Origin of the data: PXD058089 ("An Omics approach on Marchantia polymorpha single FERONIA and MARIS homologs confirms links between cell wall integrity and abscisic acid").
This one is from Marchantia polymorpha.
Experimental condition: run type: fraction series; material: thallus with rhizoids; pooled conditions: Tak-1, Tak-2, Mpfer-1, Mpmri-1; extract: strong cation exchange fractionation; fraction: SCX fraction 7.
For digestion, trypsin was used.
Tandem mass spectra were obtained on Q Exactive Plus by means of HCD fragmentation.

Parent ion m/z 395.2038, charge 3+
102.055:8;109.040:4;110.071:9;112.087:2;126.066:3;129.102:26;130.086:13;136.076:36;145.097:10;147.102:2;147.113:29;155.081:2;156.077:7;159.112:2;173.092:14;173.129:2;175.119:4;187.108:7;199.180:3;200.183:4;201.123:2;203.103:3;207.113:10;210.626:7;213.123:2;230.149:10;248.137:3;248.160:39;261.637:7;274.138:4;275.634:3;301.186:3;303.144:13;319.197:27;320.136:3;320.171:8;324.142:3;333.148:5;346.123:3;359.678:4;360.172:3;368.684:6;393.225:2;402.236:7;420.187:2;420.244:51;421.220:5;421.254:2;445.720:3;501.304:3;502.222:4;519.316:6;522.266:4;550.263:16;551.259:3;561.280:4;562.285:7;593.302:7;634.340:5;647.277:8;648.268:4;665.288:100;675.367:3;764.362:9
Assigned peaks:
mz,ion
147.113,y1 +K
248.160,y2 +T
319.197,y3 +A
420.244,y4 +T
210.626,y4²⁺
519.316,y5 +V
634.340,y6 +D
320.171,b2 +YR
421.220,b3 +T
550.263,b4 +E
275.634,b4²⁺
665.288,b5 +D
333.148,b5²⁺
764.362,b6 +V
129.102,y1-H2O
130.086,y1-NH3
230.149,y2-H2O
301.186,y3-H2O
402.236,y4-H2O
501.304,y5-H2O
303.144,b2-NH3
647.277,b5-H2O
648.268,b5-NH3
324.142,b5-H2O²⁺
393.225,a3
522.266,a4
145.097,internal-TA-CO
155.081,internal-TA-H2O
173.092,internal-TA
173.129,internal-VT-CO
201.123,internal-VT
274.138,internal-TAT
346.123,internal-TED
502.222,internal-RTED
102.055,imm E
112.087,imm R-NH3
136.076,imm Y
Plausible peptides:
* YRTEDVTATK (99%)
PTMs: none; Chemical formula: C50H82N14O19; Precursor error: +1.3 ppm; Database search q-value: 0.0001; Protein's organism: Marchantia polymorpha; Measured neutral mass: 1182.590 Da; Order not fixed by the main ion series: Y1-R2